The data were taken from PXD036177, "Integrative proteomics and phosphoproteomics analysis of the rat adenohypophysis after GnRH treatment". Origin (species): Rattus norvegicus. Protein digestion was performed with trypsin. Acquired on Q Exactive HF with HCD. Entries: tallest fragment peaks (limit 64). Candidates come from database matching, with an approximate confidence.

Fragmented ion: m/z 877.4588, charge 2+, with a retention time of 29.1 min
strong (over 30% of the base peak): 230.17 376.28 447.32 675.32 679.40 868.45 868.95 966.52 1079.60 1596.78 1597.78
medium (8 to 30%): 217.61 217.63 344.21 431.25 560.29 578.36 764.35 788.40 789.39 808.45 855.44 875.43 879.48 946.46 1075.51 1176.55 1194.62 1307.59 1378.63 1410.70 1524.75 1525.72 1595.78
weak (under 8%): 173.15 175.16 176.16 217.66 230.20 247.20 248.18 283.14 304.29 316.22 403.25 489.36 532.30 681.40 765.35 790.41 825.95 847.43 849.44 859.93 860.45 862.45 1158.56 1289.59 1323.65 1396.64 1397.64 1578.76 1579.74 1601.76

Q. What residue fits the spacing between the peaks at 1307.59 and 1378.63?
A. Taking the difference yields 71.04, in agreement with alanine (A), residue mass 71.04.

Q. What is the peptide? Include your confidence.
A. [TMT6plex]-NSEDLSAETMAK[TMT6plex]
Estimated probability: 99%

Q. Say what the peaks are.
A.
675.32: b4
230.17: tag ion
868.95: parent-NH3^2
376.28: y1
1079.60: y8
868.45: parent-H2O^2
966.52: y7
447.32: y2
679.40: y4
344.21: b1
788.40: b5
1075.51: b8
560.29: b3
875.43: b6
808.45: y5
879.48: y6
431.25: b2
1176.55: b9
578.36: y3
1194.62: y9
1378.63: b11
946.46: b7
1410.70: y11
1307.59: b10
1158.56: b9-H2O
1323.65: y10
316.22: a1
1289.59: b10-H2O
403.25: a2
532.30: a3
862.45: y6-NH3
847.43: a6

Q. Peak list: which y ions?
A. y1, y2, y3, y4, y5, y6, y7, y8, y9, y10 and y11.